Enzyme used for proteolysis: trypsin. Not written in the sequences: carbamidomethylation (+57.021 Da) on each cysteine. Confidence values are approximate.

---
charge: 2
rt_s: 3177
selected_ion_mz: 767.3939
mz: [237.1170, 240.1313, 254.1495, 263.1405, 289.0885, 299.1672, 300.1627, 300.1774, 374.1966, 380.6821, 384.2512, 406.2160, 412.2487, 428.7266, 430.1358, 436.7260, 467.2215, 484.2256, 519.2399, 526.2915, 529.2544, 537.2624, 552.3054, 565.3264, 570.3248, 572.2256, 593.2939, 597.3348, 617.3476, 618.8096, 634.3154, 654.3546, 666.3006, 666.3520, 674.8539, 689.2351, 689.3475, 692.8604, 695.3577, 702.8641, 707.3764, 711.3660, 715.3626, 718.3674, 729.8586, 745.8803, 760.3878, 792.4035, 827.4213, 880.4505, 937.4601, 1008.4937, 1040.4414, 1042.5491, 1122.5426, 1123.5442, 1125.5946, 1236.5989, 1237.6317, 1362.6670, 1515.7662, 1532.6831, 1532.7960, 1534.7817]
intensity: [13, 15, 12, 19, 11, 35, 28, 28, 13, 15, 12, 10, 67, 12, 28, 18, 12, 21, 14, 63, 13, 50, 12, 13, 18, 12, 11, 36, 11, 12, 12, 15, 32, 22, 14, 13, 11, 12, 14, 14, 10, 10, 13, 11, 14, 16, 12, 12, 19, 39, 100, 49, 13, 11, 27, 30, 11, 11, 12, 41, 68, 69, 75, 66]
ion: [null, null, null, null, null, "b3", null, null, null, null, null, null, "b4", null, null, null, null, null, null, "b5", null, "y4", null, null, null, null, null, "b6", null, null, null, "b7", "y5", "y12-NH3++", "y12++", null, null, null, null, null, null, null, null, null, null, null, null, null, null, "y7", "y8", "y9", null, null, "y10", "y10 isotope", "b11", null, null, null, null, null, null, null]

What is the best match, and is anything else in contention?
NALLNAGLTEQFDK, 99%

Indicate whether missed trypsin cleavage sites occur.
Count: 0.